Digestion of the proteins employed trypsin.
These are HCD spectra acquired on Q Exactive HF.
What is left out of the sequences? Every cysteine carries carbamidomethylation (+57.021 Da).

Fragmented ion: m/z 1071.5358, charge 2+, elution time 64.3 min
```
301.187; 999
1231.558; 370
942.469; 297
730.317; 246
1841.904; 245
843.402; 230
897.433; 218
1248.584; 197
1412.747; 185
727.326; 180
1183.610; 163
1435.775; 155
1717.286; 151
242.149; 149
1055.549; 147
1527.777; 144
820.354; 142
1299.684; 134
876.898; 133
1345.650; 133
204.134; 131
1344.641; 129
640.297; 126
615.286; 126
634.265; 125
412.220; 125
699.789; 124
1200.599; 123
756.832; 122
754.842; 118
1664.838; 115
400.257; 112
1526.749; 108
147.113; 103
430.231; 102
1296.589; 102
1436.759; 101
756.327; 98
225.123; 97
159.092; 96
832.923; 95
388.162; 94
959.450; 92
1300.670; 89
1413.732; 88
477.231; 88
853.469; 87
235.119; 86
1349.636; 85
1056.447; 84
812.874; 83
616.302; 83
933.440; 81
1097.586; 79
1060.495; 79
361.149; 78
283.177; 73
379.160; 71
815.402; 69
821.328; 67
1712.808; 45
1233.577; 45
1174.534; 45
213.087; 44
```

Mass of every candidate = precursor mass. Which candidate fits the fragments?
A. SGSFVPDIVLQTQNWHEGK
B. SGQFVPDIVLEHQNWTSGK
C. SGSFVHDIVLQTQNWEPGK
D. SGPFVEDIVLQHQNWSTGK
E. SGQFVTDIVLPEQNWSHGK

(C)

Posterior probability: 99%
Matched peaks: y1 (147.113), y2 (204.134), y3 (301.187), y4 (430.231), y5 (616.302), y8 (959.450), y10 (1200.599), y11 (1299.684), y12 (1412.747), y13 (1527.777), y14 (1664.838), y14^2 (832.923), b4 (379.160), b6 (615.286), b7 (730.317), b8 (843.402), b9 (942.469), b10 (1055.549), b11 (1183.610), b14 (1526.749), b15 (1712.808), b16 (1841.904), y3-H2O (283.177), y4-H2O (412.220), b4-H2O (361.149), a8 (815.402), internal LQ (242.149), imm W (159.092)